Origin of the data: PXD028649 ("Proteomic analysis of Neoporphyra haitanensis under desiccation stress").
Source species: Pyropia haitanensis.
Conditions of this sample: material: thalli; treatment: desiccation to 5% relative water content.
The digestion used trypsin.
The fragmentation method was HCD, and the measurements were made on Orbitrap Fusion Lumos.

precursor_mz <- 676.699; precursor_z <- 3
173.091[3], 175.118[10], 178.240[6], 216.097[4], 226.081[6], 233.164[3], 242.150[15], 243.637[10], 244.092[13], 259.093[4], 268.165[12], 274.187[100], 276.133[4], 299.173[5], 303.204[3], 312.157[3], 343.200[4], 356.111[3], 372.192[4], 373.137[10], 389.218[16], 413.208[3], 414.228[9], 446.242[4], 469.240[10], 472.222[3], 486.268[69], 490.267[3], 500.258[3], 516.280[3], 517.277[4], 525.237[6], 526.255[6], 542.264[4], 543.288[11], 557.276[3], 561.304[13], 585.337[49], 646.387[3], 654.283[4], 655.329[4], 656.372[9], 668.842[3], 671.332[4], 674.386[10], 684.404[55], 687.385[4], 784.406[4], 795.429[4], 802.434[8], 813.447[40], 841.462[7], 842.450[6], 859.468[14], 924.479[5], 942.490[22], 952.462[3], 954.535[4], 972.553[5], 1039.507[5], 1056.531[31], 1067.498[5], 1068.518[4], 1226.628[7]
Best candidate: ATIQFIQGINEEVVPDVR - firm
Modified residues: none
Molecular formula: C90H146N24O29
Monoisotopic mass: 2027.0688 Da
Share of listed intensity explained: 86%
Backbone bonds with an ion: 14 of 17
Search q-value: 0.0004
Ions assigned: 173.091 b2 | 175.118 y1 | 216.097 int NE-CO | 226.081 int NE-H2O | 242.150 int IQ | 243.637 y4++ | 244.092 int NE | 259.093 int EE | 268.165 b3-H2O | 274.187 y2 | 276.133 int QF | 299.173 int IQG | 312.157 int VPD | 343.200 int TIQ | 372.192 y3-NH3 | 373.137 int NEE | 389.218 y3 | 446.242 int FIQG | 469.240 y4-NH3 | 486.268 y4 | 490.267 int TIQF | 517.277 int QFIQ | 543.288 b5-H2O | 561.304 b5 | 585.337 y5 | 656.372 b6-H2O | 668.842 y12-H2O++ | 674.386 b6 | 684.404 y6 | 795.429 y7-H2O | 813.447 y7 | 841.462 b8-H2O | 842.450 b8-NH3 | 859.468 b8 | 924.479 y8-H2O | 942.490 y8 | 954.535 b9-H2O | 972.553 b9 | 1039.507 y9-NH3 | 1056.531 y9 | 1226.628 y11